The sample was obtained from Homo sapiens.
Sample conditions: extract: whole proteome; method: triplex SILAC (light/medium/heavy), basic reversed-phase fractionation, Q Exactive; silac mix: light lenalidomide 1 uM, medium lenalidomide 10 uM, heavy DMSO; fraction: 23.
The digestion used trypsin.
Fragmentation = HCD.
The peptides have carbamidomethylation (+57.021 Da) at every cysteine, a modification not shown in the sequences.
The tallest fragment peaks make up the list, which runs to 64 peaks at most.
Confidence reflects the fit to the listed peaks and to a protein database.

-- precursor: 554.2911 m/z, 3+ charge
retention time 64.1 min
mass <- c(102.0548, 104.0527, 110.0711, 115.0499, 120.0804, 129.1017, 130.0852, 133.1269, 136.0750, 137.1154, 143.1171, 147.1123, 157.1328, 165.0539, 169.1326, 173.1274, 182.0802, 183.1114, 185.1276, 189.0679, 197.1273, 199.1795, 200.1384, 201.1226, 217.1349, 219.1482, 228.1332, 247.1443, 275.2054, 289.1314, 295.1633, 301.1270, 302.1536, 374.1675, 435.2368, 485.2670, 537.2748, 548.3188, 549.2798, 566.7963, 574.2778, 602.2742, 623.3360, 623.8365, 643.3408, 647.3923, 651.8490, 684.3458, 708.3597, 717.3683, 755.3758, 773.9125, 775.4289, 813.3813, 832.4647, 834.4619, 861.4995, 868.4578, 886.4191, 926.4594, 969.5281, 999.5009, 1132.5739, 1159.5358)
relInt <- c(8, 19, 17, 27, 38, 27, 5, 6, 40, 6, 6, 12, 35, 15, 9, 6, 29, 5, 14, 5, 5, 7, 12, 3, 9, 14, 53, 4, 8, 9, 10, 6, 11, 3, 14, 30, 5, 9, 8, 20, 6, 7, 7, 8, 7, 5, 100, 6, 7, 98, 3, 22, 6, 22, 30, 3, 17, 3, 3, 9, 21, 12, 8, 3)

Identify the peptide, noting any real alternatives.
- (carb)-ALMGLYHGQVLCKK | high, 99%

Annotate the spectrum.
104.0527 → Imm-M
110.0711 → Imm-H
115.0499 → b(1)
129.1017 → y(1)-18
130.0852 → y(1)-17
136.0750 → Imm-Y
147.1123 → y(1)
189.0679 → MG internal
200.1384 → a(2)
228.1332 → b(2)
275.2054 → y(2)
289.1314 → CK internal
301.1270 → YH internal
302.1536 → LMG internal
435.2368 → y(3)
485.2670 → y(8)(2+)
548.3188 → y(4)
566.7963 → y(9)(2+)
623.3360 → y(10)(2+)
623.8365 → y(10)(2+) M+1
643.3408 → y(11)-17(2+)
647.3923 → y(5)
651.8490 → y(11)(2+)
717.3683 → y(12)(2+)
773.9125 → y(13)(2+)
832.4647 → y(7)
886.4191 → b(8)
969.5281 → y(8)
1132.5739 → y(9)

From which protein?
Trifunctional enzyme subunit alpha, mitochondrial (HADHA, P40939), residues 338 to 351.